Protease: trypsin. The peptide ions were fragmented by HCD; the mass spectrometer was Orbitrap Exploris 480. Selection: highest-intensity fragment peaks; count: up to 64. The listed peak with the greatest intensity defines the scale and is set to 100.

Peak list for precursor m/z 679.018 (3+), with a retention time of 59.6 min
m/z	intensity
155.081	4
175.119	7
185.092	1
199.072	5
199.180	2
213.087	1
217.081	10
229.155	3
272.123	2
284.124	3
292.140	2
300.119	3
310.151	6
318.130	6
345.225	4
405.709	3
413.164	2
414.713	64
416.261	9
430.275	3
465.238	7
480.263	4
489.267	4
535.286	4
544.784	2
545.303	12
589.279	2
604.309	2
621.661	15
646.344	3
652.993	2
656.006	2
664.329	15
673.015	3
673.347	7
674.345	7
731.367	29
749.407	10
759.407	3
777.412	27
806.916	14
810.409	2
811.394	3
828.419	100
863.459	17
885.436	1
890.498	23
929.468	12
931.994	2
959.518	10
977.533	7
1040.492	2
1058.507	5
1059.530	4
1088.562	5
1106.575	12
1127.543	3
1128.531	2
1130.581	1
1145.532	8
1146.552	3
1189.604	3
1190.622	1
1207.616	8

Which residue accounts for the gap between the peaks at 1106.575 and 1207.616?
The step is 101.041; threonine (T) has residue mass 101.048 and matches it.

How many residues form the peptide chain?
A total of 19 residues.

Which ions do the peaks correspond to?
y1 (175.119); y3 (345.225); y4 (416.261); y5 (545.303); y6 (674.345); y7 (731.367); y8 (828.419); y8^2 (414.713); y9 (929.468); y9^2 (465.238); y10 (1058.507); y11 (1145.532); b5 (535.286); b6 (664.329); b7 (777.412); b8 (890.498); b9 (977.533); b9^2 (489.267); b10 (1106.575); b11 (1207.616); b11^2 (604.309); y8-17 (811.394); y8-18^2 (405.709); y10-18 (1040.492); b7-18 (759.407); b9-18 (959.518); b9-18^2 (480.263); b10-18 (1088.562); b10-18^2 (544.784); b11-18 (1189.604); precursor-18^3 (673.015); precursor-17^3 (673.347); PG internal (155.081); SE-18 internal (199.072); SE internal (217.081); PGE internal (284.124); SET-18 internal (300.119); SET internal (318.130); PGEE internal (413.164)

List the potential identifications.
KGYSVELLSETPGEEAGIR
Chance of being right: 0.99